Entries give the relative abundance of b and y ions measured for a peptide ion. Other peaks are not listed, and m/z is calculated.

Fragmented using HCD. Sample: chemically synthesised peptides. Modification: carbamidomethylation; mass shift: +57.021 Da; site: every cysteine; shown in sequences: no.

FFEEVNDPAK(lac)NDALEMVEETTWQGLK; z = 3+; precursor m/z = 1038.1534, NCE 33
147.113 3950 (y1)
260.197 1088 (y2)
295.144 5322 (b2)
317.218 5986 (y3)
424.187 3335 (b3)
445.277 4146 (y4)
553.229 4331 (b4)
625.290 745 (b10++)
631.356 6133 (y5)
652.298 3696 (b5)
732.404 4993 (y6)
739.825 749 (b12++)
766.341 1009 (b6)
775.344 703 (b13++)
782.390 602 (y13++)
833.452 5757 (y7)
881.368 3582 (b7)
962.494 4958 (y8)
1011.462 446 (b17++)
1049.457 2017 (b9)
1091.537 10000 (y9)
1140.504 464 (b19++)
1190.605 4749 (y10)
1249.573 982 (b10)
1321.646 3674 (y11)
1450.688 2095 (y12)
1549.681 887 (b13)
1563.772 704 (y13)

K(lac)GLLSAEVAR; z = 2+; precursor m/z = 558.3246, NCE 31
175.119 3457 (y1)
258.145 5713 (b2)
345.224 778 (y3)
371.229 9487 (b3)
458.267 276 (y9++)
474.267 1814 (y4)
484.313 495 (b4)
545.304 2859 (y5)
632.336 10000 (y6)
745.420 6094 (y7)
771.425 99 (b7)
858.504 3379 (y8)
870.493 123 (b8)
915.526 4397 (y9)

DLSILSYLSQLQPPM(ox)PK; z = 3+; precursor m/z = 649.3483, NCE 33
147.113 472 (y1)
229.118 2900 (b2)
244.166 1545 (y2)
293.157 667 (y5++)
316.150 1766 (b3)
391.201 694 (y3)
429.234 676 (b4)
488.254 1675 (y4)
585.307 10000 (y5)
713.365 983 (y6)
826.449 793 (y7)
1041.540 1236 (y9)

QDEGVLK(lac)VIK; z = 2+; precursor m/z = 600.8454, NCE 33
147.113 3630 (y1)
244.093 1207 (b2)
260.197 3301 (y2)
336.736 310 (y5++)
359.265 2639 (y3)
373.135 463 (b3)
559.381 4104 (y4)
672.465 10000 (y5)
771.534 1516 (y6)
828.555 4954 (y7)
842.425 439 (b7)
941.494 854 (b8)
957.598 2820 (y8)
1072.625 1912 (y9)

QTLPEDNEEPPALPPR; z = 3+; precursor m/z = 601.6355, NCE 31
175.119 3096 (y1)
230.114 1068 (b2)
272.172 9243 (y2)
325.703 3684 (y6++)
343.198 331 (b3)
369.224 3530 (y3)
374.229 10000 (y7++)
440.250 74 (b4)
482.309 354 (y4)
553.346 659 (y5)
650.398 5161 (y6)
682.328 152 (y12++)
684.320 942 (b6)
747.451 4783 (y7)
787.396 271 (y14++)
798.363 1682 (b7)
876.494 1052 (y8)
1005.536 233 (y9)
1056.448 1858 (b9)

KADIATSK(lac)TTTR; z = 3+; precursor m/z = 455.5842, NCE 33
175.119 6343 (y1)
200.139 560 (b2)
250.147 484 (b5++)
276.167 1495 (y2)
315.166 580 (b3)
377.214 3386 (y3)
428.250 1376 (b4)
444.245 460 (b8++)
478.262 10000 (y4)
499.287 5190 (b5)
600.335 815 (b6)
678.378 1373 (y5)
687.367 799 (b7)
765.410 2323 (y6)
866.458 886 (y7)

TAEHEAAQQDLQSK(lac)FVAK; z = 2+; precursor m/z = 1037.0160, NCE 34
147.113 5088 (y1)
218.150 6758 (y2)
317.218 4119 (y3)
439.194 5601 (b4)
464.287 4487 (y4)
541.231 1945 (b10++)
568.236 10000 (b5)
639.273 6660 (b6)
664.403 1621 (y5)
710.310 5771 (b7)
751.435 4685 (y6)
838.369 4788 (b8)
879.493 2388 (y7)
886.452 3000 (y15++)
992.578 1857 (y8)
1081.454 4800 (b10)
1107.604 2386 (y9)
1194.539 4817 (b11)
1322.597 2776 (b12)
1409.629 3086 (b13)
1505.796 4104 (y13)

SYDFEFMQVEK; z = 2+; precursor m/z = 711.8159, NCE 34
147.113 4131 (y1)
251.103 8291 (b2)
276.155 1725 (y2)
366.130 10000 (b3)
375.224 3926 (y3)
503.282 3030 (y4)
634.323 5029 (y5)
642.241 486 (b5)
781.391 7144 (y6)
910.434 5557 (y7)
1057.502 4861 (y8)
1172.529 8271 (y9)

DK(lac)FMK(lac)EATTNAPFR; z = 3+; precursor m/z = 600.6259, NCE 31
175.119 8296 (y1)
210.124 251 (y3++)
302.664 191 (y5++)
316.150 10000 (b2)
322.187 815 (y2)
353.188 309 (y6++)
397.691 445 (b5++)
419.240 6436 (y3)
462.213 569 (b6++)
463.219 9604 (b3)
490.277 3638 (y4)
497.731 108 (b7++)
594.259 1774 (b4)
598.779 343 (b9++)
604.320 6909 (y5)
691.319 908 (b11++)
705.368 7148 (y6)
794.375 1533 (b5)
806.416 7461 (y7)
877.453 2461 (y8)
923.418 2114 (b6)
994.455 299 (b7)
1006.495 2588 (y9)

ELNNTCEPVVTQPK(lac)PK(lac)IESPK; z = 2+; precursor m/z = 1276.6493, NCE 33
147.113 724 (y1)
331.198 1412 (y3)
572.267 1047 (b5)
870.493 10000 (y7)
1167.662 9956 (y9)
1295.721 1447 (y10)
1396.768 4854 (y11)
1495.837 2450 (y12)
1691.958 3994 (y14)